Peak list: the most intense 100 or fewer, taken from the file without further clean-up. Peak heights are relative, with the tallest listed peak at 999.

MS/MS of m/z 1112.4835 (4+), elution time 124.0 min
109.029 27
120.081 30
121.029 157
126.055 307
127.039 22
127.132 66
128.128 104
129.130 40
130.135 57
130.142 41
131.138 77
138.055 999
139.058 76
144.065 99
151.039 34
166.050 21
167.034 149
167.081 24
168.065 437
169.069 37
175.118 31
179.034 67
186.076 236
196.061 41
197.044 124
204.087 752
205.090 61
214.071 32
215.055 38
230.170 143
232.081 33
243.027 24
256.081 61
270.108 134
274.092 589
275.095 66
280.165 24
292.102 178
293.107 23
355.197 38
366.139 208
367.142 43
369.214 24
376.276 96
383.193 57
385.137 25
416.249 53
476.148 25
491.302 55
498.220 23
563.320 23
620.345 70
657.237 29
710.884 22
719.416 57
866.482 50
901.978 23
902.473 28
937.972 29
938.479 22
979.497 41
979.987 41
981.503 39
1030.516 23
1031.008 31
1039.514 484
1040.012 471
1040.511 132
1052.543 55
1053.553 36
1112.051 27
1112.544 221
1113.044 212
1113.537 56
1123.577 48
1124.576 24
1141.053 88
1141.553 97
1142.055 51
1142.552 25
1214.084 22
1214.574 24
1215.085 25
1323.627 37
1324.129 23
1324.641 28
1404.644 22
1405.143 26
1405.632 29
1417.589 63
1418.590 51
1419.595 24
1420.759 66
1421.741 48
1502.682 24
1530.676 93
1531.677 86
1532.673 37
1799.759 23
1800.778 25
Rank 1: [TMT6plex]-WFTSGLASNSSWFR, glycosylated (about 2571 Da of glycan, composition uncertain), taking the precursor as the M+1 isotope peak (confidence 90%)
Fragment matches: 120.081: imm F; 127.132: tag reporter; 128.128: tag reporter; 129.130: tag reporter; 130.135: tag reporter; 130.142: tag reporter; 131.138: tag reporter; 138.055: HexNAc fragment; 139.058: HexNAc fragment 13C; 144.065: HexNAc fragment; 168.065: HexNAc-2H2O; 169.069: HexNAc-2H2O 13C; 175.118: y1; 186.076: HexNAc-H2O; 204.087: HexNAc; 205.090: HexNAc 13C; 230.170: cleaved tag; 274.092: NeuAc-H2O; 275.095: NeuAc-H2O 13C; 292.102: NeuAc; 293.107: NeuAc 13C; 366.139: HexHexNAc; 367.142: HexHexNAc 13C; 416.249: b1; 563.320: b2; 657.237: HexHexNAcNeuAc; 937.972: Y0++; 938.479: Y0++ 13C; 1039.514: Y1++; 1040.012: Y1++ 13C; 1040.511: Y1++ 13C2; 1141.053: Y2++; 1141.553: Y2++ 13C; 1142.055: Y2++ 13C2; 1142.552: Y2++ 13C3; 1214.084: Y2+Fuc++

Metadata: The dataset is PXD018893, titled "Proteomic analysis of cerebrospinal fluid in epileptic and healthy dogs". Organism(s): Canis lupus familiaris. Experimental condition: material: cerebrospinal fluid. Digestion protease: trypsin. The instrument used was Q Exactive Plus.